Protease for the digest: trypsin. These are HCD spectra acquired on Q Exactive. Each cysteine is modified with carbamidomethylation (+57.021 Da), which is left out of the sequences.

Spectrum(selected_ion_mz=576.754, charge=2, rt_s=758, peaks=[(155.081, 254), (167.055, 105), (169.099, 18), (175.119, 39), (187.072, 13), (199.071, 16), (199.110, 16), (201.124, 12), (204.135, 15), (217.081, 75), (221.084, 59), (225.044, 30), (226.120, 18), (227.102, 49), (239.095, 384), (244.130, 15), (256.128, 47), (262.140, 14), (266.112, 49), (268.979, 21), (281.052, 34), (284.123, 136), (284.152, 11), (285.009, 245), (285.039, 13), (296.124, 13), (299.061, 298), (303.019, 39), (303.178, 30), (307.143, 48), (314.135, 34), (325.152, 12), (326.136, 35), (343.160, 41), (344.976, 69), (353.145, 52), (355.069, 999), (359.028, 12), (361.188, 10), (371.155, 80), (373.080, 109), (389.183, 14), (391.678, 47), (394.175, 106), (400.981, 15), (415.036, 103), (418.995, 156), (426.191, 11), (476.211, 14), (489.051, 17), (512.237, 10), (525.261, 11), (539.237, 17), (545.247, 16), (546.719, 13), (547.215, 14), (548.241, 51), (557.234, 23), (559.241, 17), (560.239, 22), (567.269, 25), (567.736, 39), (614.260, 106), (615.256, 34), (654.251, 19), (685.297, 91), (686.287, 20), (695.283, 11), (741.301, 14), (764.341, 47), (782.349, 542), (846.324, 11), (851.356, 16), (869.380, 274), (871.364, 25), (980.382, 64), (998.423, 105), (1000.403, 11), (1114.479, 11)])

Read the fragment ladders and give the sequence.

The precursor at m/z 576.754, charge 2+, has a neutral mass of 1151.493 Da.

In the y series, reading runs from the C-terminus and begins at water plus a proton (19.018):
y2 307.143: +288.125 = a mass that would fit C(+57.02) + K
y3 394.175: +87.032 = S
y4 557.234: +163.059 = Y
y5 614.260: +57.026 = G
y6 685.297: +71.037 = A
y7 782.349: +97.052 = P
y8 869.380: +87.031 = S
y9 998.423: +129.043 = E
From the last y ion to the intact peptide (MH+): 154.08 = a mass that would fit G + P

b series, read from the N-terminus, beginning at a proton (1.007):
b2 155.081: +154.074 = a mass that would fit G + P
b3 284.123: +129.042 = E
b4 371.155: +87.032 = S

Partial sequence: {154.074}ESPAGYS{288.125}.

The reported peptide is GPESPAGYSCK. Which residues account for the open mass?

The gap of 154.074 is GP, calculated 154.074.
The gap of 288.125 is C[Carbamidomethyl]K, calculated 288.126.
Whole peptide: calculated 1151.492 Da, measured 1151.493.

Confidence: 99%
Ion assignments: 307.143 = y2, 394.175 = y3, 557.234 = y4, 614.260 = y5, 685.297 = y6, 782.349 = y7, 391.678 = y7 2+, 869.380 = y8, 998.423 = y9, 548.241 = y10 2+, 155.081 = b2, 284.123 = b3, 371.155 = b4, 764.341 = y7-H2O, 426.191 = y8-H2O 2+, 266.112 = b3-H2O, 353.145 = b4-H2O, 256.128 = a3, 343.160 = a4, 226.120 = internal PAG, 296.124 = internal PES-H2O, 314.135 = internal PES, 389.183 = internal PAGY, 476.211 = internal PAGYS